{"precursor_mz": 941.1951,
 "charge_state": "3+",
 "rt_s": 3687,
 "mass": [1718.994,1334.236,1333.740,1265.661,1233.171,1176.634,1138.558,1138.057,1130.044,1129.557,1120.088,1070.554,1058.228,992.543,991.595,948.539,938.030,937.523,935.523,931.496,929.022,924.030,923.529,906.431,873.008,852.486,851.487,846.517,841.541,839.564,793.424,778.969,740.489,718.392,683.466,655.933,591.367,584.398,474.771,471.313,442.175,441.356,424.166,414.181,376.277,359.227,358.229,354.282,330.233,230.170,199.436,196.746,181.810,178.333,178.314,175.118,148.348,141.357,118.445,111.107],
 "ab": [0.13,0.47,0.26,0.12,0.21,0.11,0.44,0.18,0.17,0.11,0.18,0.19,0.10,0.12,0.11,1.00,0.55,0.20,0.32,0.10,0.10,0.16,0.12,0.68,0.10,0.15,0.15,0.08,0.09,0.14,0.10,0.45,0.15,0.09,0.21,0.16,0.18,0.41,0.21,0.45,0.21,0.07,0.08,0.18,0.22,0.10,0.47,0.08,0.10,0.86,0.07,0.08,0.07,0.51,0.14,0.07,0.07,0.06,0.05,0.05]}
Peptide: [TMT6plex]-QLIVGVNK[TMT6plex]MDSTEPPYSQK[TMT6plex] (confidence 99%)
Backbone bonds with an ion: 13 of 18
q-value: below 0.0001
Precursor neutral mass: 2820.563 Da
Order not shown by the fragments: N7-K8, M9-D10, S11-T12, P15-Y16, S17-Q18
Matched peaks:
- y1 +K[TMT6plex], 376.277
- y3 +SQ, 591.367
- y5 +PY, 851.487
- y6 +P, 948.539
- y6^2+, 474.771
- y9 +STE, 1265.661
- b1 +[TMT6plex]-Q, 358.229
- b2 +L, 471.313
- b3 +I, 584.398
- b4 +V, 683.466
- b5 +G, 740.489
- b6 +V, 839.564
- b8^2+ +NK[TMT6plex], 655.933
- b10^2+ +MD, 778.969
- b12^2+ +ST, 873.008
- b13^2+ +E, 937.523
- b13-NH3^2+, 929.022
- a1, 330.233
- p-NH3^3+, 935.523
- intact tag, 230.170
- y5 isotope, 852.486

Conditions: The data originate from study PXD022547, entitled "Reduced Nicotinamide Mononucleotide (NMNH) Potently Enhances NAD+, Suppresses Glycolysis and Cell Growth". Sampled organism(s): Homo sapiens. The sample: material: cultured cells. Digested with trypsin. Data were collected with HCD fragmentation on Orbitrap Fusion Lumos.